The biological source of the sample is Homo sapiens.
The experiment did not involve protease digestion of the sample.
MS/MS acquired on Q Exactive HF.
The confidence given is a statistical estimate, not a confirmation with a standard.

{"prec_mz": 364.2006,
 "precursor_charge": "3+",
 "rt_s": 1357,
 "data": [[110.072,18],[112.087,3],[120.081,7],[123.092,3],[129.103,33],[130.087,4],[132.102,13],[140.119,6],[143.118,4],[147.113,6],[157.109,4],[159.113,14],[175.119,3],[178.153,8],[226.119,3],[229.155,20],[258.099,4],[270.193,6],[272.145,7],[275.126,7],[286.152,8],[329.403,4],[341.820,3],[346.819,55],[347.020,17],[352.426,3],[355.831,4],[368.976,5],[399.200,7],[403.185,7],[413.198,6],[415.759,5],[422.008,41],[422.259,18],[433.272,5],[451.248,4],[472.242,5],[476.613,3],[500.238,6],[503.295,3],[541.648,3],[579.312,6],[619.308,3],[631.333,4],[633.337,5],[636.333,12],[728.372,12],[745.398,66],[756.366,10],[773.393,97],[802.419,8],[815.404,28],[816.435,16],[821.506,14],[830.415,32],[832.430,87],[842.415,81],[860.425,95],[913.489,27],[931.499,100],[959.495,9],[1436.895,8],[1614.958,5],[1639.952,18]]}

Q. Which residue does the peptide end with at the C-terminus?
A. L/I, leucine or isoleucine.

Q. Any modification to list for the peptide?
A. The answer is no.

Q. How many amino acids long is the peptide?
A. The peptide is 9 residues long.

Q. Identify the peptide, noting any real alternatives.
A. {"REHRGHSVL": "very strong"}

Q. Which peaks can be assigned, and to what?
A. y1 132.102, b2 286.152, b4 579.312, b5 636.333, b6 773.393, b7 860.425, b8 959.495, b5-NH3 619.308, b6-NH3 756.366, b7-H2O 842.415, a6 745.398, a7 832.430, a8 931.499, immonium H 110.072, immonium R-NH3 112.087